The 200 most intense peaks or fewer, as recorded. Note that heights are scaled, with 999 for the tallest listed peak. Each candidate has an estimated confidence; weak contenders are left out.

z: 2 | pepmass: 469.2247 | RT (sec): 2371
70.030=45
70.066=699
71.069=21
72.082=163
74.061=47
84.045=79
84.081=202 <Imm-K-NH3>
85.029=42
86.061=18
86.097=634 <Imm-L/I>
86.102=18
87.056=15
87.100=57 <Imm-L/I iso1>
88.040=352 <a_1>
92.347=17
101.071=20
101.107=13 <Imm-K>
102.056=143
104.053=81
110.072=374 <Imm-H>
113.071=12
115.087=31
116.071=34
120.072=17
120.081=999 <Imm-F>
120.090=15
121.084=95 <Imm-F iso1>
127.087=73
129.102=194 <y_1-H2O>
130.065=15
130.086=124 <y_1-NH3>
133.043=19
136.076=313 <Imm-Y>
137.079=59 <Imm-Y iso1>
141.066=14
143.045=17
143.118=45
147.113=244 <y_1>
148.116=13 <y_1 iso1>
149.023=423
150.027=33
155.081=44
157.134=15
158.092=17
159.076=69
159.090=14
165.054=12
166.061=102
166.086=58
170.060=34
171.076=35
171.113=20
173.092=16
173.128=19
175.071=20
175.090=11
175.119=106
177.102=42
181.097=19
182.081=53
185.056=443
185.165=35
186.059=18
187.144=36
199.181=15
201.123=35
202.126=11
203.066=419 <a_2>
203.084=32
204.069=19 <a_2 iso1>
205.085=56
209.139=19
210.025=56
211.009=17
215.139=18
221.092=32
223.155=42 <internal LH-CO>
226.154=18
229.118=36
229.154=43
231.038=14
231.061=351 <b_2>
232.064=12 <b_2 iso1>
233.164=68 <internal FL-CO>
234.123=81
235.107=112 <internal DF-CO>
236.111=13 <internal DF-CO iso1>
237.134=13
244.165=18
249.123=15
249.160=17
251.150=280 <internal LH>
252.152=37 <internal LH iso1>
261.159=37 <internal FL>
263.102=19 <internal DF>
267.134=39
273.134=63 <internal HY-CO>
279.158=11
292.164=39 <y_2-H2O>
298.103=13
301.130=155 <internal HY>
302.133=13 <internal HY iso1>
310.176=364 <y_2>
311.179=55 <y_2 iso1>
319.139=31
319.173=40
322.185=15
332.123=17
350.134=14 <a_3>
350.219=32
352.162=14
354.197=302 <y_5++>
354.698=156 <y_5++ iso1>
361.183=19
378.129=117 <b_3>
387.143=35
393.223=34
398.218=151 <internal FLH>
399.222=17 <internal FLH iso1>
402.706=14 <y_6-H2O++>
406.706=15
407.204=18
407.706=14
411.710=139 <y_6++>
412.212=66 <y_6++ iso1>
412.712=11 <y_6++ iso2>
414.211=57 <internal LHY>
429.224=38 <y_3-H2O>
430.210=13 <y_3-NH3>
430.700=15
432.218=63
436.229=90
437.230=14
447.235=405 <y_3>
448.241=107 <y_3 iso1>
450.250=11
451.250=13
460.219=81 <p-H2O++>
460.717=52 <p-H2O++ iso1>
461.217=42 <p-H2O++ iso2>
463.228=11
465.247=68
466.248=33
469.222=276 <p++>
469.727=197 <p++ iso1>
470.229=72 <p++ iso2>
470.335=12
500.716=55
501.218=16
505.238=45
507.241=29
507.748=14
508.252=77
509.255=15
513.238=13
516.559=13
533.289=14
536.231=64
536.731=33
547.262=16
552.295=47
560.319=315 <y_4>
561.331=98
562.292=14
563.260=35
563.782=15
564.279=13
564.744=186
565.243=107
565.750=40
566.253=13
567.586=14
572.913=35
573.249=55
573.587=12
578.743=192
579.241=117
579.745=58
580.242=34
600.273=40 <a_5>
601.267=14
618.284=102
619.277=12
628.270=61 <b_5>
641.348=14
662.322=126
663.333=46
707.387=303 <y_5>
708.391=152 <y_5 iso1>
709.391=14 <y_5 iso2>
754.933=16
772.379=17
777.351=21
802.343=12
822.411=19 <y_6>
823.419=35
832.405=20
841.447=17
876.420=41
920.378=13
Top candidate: DDFLHYK
Chance of being right: 99%
Next best: none close
Precursor error: +0.8 ppm
Intensity explained: 58%
Backbone bonds with an ion: 6 of 6
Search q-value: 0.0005
Neutral mass: 936.435 Da

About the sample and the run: The sample was prepared from Homo sapiens. Tissue proteins digested in solution with trypsin after DTT reduction and iodoacetamide alkylation, C18 cleanup; EASY-nLC 1000 C18 nanoLC, 90 min gradient, Q Exactive Plus Orbitrap, data-dependent top-10 HCD, label-free MaxQuant quantification. Digestion enzyme: trypsin. The data were collected using HCD fragmentation.